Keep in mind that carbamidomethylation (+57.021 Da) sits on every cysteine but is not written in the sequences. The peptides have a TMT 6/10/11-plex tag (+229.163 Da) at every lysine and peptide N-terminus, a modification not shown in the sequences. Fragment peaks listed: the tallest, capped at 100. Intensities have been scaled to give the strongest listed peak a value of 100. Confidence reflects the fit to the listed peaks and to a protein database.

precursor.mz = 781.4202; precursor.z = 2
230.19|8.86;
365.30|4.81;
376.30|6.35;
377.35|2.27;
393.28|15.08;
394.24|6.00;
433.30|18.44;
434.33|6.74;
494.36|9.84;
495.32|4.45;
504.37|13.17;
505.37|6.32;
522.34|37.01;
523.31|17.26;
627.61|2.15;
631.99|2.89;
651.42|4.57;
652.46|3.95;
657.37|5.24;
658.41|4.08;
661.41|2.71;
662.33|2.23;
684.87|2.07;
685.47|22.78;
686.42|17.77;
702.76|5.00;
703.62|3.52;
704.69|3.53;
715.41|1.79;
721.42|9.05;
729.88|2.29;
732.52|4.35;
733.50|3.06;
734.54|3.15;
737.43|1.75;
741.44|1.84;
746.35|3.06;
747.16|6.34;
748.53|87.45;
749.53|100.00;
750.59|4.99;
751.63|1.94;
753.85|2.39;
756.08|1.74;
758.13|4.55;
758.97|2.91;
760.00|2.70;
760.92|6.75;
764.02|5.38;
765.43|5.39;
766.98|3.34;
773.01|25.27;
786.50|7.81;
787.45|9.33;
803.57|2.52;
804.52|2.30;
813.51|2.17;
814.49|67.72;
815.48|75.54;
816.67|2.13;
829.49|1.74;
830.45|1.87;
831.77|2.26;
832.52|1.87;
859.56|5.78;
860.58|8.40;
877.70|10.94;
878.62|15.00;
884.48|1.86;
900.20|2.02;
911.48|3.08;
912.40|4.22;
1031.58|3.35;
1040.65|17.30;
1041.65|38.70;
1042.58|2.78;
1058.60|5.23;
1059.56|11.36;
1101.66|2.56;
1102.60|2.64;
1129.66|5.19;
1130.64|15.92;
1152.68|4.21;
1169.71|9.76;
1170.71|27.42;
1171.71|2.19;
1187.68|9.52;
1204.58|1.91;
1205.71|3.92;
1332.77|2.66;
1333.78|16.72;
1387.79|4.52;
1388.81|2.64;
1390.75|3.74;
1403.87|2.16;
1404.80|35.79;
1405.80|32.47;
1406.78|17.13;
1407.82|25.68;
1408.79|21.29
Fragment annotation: y(1) +K 376.30, y(2) +G 433.30, y(4) +FA 651.42, y(5) +P 748.53, y(6) +Q(+0.98) 877.70, y(7) +Y 1040.65, y(8) +E 1169.71, b(1) +Y 393.28, b(2) +E 522.34, b(3) +Y 685.47, b(4) +Q(+0.98) 814.49, b(5) +P 911.48, b(6) +F 1058.60, b(7) +A 1129.66, y(6)-H2O 859.56, y(6)-NH3 860.58, y(8)-NH3 1152.68, a(1) 365.30, a(2) 494.36, a(3) 657.37, a(4) 786.50, a(7) 1101.66, y(3) or b(2)-H2O 504.37, y(1) iso1 377.35, y(2) iso1 434.33, b(2) iso1 523.31
Rank 1: YEYQ(+0.98)PFAGK [near certain, 98%]
PTMs: deamidation on Q4; Monoisotopic mass: 1560.8230 Da; Precursor error: +1.8 ppm; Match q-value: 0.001; Source protein: WD repeat-containing protein 1 (WDR1, O75083); Residues: 96-104; Precursor neutral mass: 1560.826 Da; Stretches of unproven order: none

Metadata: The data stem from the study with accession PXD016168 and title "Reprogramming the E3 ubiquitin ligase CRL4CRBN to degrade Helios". The origin of the sample is Homo sapiens. Sample details: run type: fraction series; strain: Jurkat; material: cells; health: T-cell acute lymphoblastic leukemia cell line; time: 4 hours; tmt channels: vehicle (DMSO) x3, ALV1 1 µM, ALV2 1 µM; fraction: 17. Digestion of the proteins employed trypsin. Fragmentation by CID; spectra measured on Orbitrap Fusion Lumos. Low-resolution MS/MS; allow 0.5 m/z on fragment masses.